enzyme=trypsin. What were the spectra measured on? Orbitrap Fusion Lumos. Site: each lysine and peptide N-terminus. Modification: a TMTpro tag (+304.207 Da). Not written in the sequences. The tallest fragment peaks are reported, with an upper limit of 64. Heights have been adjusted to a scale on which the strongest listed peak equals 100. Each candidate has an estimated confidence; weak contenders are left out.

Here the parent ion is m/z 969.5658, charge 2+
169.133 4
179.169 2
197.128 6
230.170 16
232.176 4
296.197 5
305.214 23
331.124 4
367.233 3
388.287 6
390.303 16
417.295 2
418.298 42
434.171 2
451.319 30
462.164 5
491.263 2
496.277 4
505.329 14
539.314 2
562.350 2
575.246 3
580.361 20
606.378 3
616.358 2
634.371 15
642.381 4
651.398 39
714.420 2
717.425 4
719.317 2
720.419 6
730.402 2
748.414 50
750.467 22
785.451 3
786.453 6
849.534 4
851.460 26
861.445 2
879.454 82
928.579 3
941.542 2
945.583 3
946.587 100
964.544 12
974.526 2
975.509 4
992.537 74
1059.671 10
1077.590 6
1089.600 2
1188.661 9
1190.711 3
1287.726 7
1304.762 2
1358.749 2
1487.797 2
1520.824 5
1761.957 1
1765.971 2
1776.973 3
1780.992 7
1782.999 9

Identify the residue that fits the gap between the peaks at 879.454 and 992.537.
The spacing of 113.083 matches leucine or isoleucine (L/I), whose residue mass is 113.084.

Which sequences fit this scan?
ISENMIPVVAEK
Match confidence: near certain

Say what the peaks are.
internal PV-CO at 169.13, internal PV at 197.13, internal PVV at 296.20, whole tag at 305.21, internal SEN at 331.12, internal PVVA at 367.23, a1 at 390.30, b1 at 418.30, y1 at 451.32, internal SENM at 462.16, internal PVVAE at 496.28, b2 at 505.33, y2-H2O at 562.35, y2 at 580.36, a3 at 606.38, b3-H2O at 616.36, b3 at 634.37, y3 at 651.40, a4 at 720.42, b4-H2O at 730.40, b4 at 748.41, y4 at 750.47, y5 at 849.53, a5 at 851.46, b5-H2O at 861.45, b5 at 879.45, y6-H2O at 928.58, y6 at 946.59, a6 at 964.54, b6-H2O at 974.53, b6-NH3 at 975.51, b6 at 992.54, y7 at 1059.67, b7 at 1089.60, b8 at 1188.66, y8 at 1190.71, b9 at 1287.73, y9 at 1304.76, b11 at 1487.80, y11 at 1520.82

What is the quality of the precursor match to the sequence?
From the calculated m/z, 969.5649, an error of +0.9 ppm follows.

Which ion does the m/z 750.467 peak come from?
You are looking at y4 at m/z 750.467, which corresponds to the last 4 residues (VAEK), charge 1+.

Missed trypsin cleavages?
Zero.